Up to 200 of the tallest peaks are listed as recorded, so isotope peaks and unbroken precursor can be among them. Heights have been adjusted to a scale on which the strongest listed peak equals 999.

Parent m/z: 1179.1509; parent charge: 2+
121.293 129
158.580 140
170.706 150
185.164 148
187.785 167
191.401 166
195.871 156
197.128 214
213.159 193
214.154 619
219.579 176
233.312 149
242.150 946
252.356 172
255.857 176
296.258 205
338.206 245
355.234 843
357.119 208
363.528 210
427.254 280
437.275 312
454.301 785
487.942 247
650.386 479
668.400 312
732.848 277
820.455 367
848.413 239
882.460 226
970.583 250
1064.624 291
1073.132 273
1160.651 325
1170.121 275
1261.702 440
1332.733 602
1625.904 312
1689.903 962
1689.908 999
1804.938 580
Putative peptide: QIIVVDPM(+15.99)LATGASAIEAITSLK
Assignment confidence: highly likely, 90%
Calculated mass: 2356.2923 Da | Intensity explained: 59% | Source protein: Uracil phosphoribosyltransferase (upp, P67395) | Position in protein: 126-148 | Protein's organism: Staphylococcus aureus | Measured neutral mass: 2356.287 Da | Residues whose order the peaks leave open: Q1-I2, P7-L9, G12-K23
Labelled peaks: 1689.908: y17 | 242.150: b2 | 355.234: b3 | 454.301: b4 | 214.154: a2 | 1332.733: y14 | 1804.938: y18 | 650.386: b6-18 | 1261.702: y13 | 1160.651: y12 | 1625.904: y17-64 | 437.275: b4-17 | 668.400: b6 | 427.254: internal IVVD | 338.206: b3-17 | 213.159: internal IV | 185.164: internal IV-28

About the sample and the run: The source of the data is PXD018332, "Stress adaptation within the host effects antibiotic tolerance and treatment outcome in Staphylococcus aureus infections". Taxonomy: Staphylococcus aureus. The sample: extract: insoluble protein fraction, trypsin digest. Protein digestion was performed with trypsin. The instrument was Q Exactive.